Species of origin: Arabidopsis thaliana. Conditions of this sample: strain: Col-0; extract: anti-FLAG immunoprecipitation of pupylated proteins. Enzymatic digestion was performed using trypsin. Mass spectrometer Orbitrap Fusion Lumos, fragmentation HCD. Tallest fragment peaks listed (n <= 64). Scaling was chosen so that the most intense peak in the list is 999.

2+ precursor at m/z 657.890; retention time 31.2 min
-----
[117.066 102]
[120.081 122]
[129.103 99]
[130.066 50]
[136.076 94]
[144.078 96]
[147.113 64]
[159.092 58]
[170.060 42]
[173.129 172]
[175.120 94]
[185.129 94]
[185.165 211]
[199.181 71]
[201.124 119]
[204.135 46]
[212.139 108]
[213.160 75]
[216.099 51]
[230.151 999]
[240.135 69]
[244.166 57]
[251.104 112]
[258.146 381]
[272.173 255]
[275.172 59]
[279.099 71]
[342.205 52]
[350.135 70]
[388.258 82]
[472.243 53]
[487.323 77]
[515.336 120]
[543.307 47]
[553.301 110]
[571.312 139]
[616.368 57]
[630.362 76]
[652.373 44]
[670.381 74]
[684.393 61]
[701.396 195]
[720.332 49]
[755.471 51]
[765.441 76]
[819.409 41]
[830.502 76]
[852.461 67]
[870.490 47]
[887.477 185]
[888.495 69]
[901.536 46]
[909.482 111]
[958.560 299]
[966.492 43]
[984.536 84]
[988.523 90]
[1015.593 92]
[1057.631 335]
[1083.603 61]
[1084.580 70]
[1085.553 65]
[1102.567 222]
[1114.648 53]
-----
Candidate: [+57.0215]-SIVGATLEVIQK 55%; or something else 45%
Measured neutral mass: 1313.765 Da
Interpreted peaks:
-----
[117.066 102] [a(1)]
[120.081 122] [?]
[129.103 99] [y(1)-H2O]
[130.066 50] [?]
[136.076 94] [?]
[144.078 96] [?]
[147.113 64] [y(1)]
[159.092 58] [?]
[170.060 42] [?]
[173.129 172] [?]
[175.120 94] [?]
[185.129 94] [?]
[185.165 211] [?]
[199.181 71] [?]
[201.124 119] [?]
[204.135 46] [?]
[212.139 108] [?]
[213.160 75] [?]
[216.099 51] [?]
[230.151 999] [a(2)]
[240.135 69] [b(2)-H2O]
[244.166 57] [?]
[251.104 112] [?]
[258.146 381] [b(2)]
[272.173 255] [?]
[275.172 59] [y(2)]
[279.099 71] [?]
[342.205 52] [LEV internal]
[350.135 70] [?]
[388.258 82] [y(3)]
[472.243 53] [?]
[487.323 77] [y(4)]
[515.336 120] [?]
[543.307 47] [?]
[553.301 110] [?]
[571.312 139] [?]
[616.368 57] [y(5)]
[630.362 76] [?]
[652.373 44] [?]
[670.381 74] [?]
[684.393 61] [?]
[701.396 195] [?]
[720.332 49] [?]
[755.471 51] [?]
[765.441 76] [?]
[819.409 41] [?]
[830.502 76] [y(7)]
[852.461 67] [?]
[870.490 47] [?]
[887.477 185] [?]
[888.495 69] [?]
[901.536 46] [y(8)]
[909.482 111] [?]
[958.560 299] [y(9)]
[966.492 43] [?]
[984.536 84] [?]
[988.523 90] [?]
[1015.593 92] [?]
[1057.631 335] [y(10)]
[1083.603 61] [?]
[1084.580 70] [?]
[1085.553 65] [?]
[1102.567 222] [?]
[1114.648 53] [?]
-----